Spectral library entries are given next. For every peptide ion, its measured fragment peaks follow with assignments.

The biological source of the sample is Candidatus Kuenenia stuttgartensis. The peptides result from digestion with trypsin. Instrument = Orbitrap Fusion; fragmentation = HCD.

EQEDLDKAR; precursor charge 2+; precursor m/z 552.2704
    122.721 [17]
    122.759 [18]
    124.021 [17]
    124.025 [20]
    124.030 [22]
    129.067 [20]
    130.268 [17]
    130.310 [17]
    131.654 [17]
    131.659 [21]
    138.534 [20]
    138.538 [16]
    138.580 [18]
    140.008 [18]
    140.013 [20]
    140.019 [21]
    147.616 [21]
    147.663 [18]
    147.856 [17]
    147.862 [22]
    147.865 [36]
    147.868 [26]
    147.874 [17]
    149.189 [20]
    149.196 [22]
    152.057 [17]
    157.618 [22]
    157.622 [19]
    157.669 [16]
    157.673 [18]
    159.298 [20]
    159.305 [21]
    159.311 [22]
    168.676 [18]
    168.737 [18]
    170.477 [19]
    170.484 [21]
    173.472 [17]
    175.120 [19] = y1
    178.054 [29]
    181.007 [17]
    181.036 [16]
    182.868 [21]
    182.876 [17]
    182.883 [20]
    194.573 [18]
    194.579 [16]
    196.669 [21]
    196.678 [17]
    209.828 [22]
    212.084 [21]
    212.094 [18]
    212.104 [30]
    226.949 [20]
    229.395 [21]
    229.407 [16]
    239.096 [25]
    240.099 [44] = b2-H2O
    246.158 [22] = y2
    246.392 [17]
    246.409 [17]
    248.904 [19]
    248.917 [17]
    268.280 [16]
    268.309 [18]
    268.317 [18]
    271.025 [22]
    296.217 [18]
    321.816 [17]
    321.855 [17]
    321.867 [17]
    325.110 [20]
    354.811 [16]
    354.856 [17]
    358.423 [18]
    374.253 [39] = y3
    393.137 [19]
    393.153 [17]
    397.155 [23]
    438.026 [17]
    438.045 [19]
    442.527 [18]
    479.237 [22] = y8-NH3++
    489.280 [39] = y4
    491.088 [19]
    496.107 [16]
    534.754 [26]
    543.267 [100] = p-H2O++
    554.382 [17]
    554.410 [18]
    602.365 [35] = y5
    630.785 [20]
    717.392 [38] = y6
    724.102 [20]
    839.762 [19]
    839.822 [20]
    846.435 [72] = y7
    985.538 [18]
    985.604 [19]
    995.624 [18]
Confidence: 99%